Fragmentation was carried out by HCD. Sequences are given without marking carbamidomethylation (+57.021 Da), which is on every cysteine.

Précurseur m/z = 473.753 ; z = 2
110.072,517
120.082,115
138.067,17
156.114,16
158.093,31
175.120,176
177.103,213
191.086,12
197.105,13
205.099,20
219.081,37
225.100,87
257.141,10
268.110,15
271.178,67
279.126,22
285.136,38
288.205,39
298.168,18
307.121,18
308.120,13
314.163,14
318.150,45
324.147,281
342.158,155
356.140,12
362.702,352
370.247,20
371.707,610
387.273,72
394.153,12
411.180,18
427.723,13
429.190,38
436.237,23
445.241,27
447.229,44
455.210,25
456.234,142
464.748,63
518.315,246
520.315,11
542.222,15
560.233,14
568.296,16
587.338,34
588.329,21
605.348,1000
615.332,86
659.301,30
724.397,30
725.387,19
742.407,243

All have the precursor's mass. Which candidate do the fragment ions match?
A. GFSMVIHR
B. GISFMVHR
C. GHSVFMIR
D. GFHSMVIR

Answer: D
Totals of matched b and y ions: 5 for A, 2 for B, 4 for C and 13 for D.

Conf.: very high
Peak annotations: 110.07 imm. H, 120.08 imm. F, 158.09 y1-NH3, 175.12 y1, 177.10 a2, 191.09 internal SM-CO, 197.11 internal HS-CO, 205.10 b2, 219.08 internal SM, 225.10 internal HS, 257.14 internal FH-CO, 271.18 y2-NH3, 285.14 internal FH, 288.21 y2, 314.16 a3, 318.15 internal SMV, 324.15 b3-H2O, 342.16 b3, 356.14 internal HSM, 362.70 y6-H2O 2+, 370.25 y3-NH3, 371.71 y6 2+, 387.27 y3, 411.18 b4-H2O, 429.19 b4, 436.24 y7-H2O 2+, 445.24 y7 2+, 455.21 internal HSMV, 464.75 p-H2O 2+, 518.32 y4, 542.22 b5-H2O, 560.23 b5, 587.34 y5-H2O, 605.35 y5, 659.30 b6, 724.40 y6-H2O, 725.39 y6-NH3, 742.41 y6